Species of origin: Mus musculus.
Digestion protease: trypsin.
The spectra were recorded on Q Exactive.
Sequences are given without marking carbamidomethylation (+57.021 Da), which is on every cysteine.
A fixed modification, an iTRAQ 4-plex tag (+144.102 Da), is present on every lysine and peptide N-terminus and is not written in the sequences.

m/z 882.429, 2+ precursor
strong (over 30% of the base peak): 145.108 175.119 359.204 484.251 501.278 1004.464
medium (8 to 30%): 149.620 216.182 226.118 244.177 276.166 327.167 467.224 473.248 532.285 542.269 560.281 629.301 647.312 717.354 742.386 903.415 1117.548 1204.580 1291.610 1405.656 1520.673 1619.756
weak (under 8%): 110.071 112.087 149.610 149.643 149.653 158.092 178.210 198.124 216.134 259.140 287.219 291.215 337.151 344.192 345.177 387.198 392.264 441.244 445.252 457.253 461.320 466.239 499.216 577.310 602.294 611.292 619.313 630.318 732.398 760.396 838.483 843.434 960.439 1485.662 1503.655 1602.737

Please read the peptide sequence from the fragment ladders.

The precursor at m/z 882.429 with charge 2+ has a neutral mass of 1762.843 Da.

y ladder, starting at 19.018 for water plus a proton, read from the C-terminus:
y1 175.119: +156.101 = R
y2 276.166: +101.047 = T
y4 501.278: +225.112 = perhaps P + Q (order unknown)
y5 630.318: +129.040 = E
y6 717.354: +87.036 = S
y? 903.415: +186.061 = perhaps W, or A + D, or E + G (order unknown)
y? 1004.464: +101.049 = T
y? 1117.548: +113.084 = L/I
y? 1204.580: +87.032 = S
y? 1291.610: +87.030 = S
y? 1405.656: +114.046 = N
y? 1520.673: +115.017 = D
Last y ion to MH+: 243.18 = V with the terminal +144.10

b ladder from the N-terminus, baseline proton = 1.007:
b1 244.177: +243.170 = V with the terminal +144.10
b2 359.204: +115.027 = D
b3 473.248: +114.044 = N
b4 560.281: +87.033 = S
b5 647.312: +87.031 = S
b6 760.396: +113.084 = L/I

These steps get as far as VDNSSLT{186.061}SE{225.112}TR, leaving the gaps open. I and L are not distinguished.

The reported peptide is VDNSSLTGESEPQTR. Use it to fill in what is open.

186.061 Da is GE, whose residues add up to 186.064.
225.112 Da is PQ, whose residues add up to 225.111.
Calculated mass 1762.846 Da; observed 1762.843 Da.

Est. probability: 0.99
Annotated peaks:
- 112.09: imm. R-NH3
- 145.11: whole tag
- 158.09: y1-NH3
- 175.12: y1
- 198.12: int(PQ-CO)
- 216.18: a1
- 226.12: int(PQ)
- 244.18: b1
- 259.14: y2-NH3
- 276.17: y2
- 327.17: int(PQT)
- 359.20: b2
- 387.20: y3-NH3
- 445.25: a3
- 473.25: b3
- 484.25: y4-NH3
- 501.28: y4
- 532.29: a4
- 542.27: b4-H2O
- 560.28: b4
- 619.31: a5
- 629.30: b5-H2O
- 630.32: y5
- 647.31: b5
- 717.35: y6
- 732.40: a6
- 742.39: b6-H2O
- 760.40: b6
- 843.43: b7-H2O
- 903.42: y8
- 1004.46: y9
- 1117.55: y10
- 1204.58: y11
- 1291.61: y12
- 1405.66: y13
- 1503.66: y14-NH3
- 1520.67: y14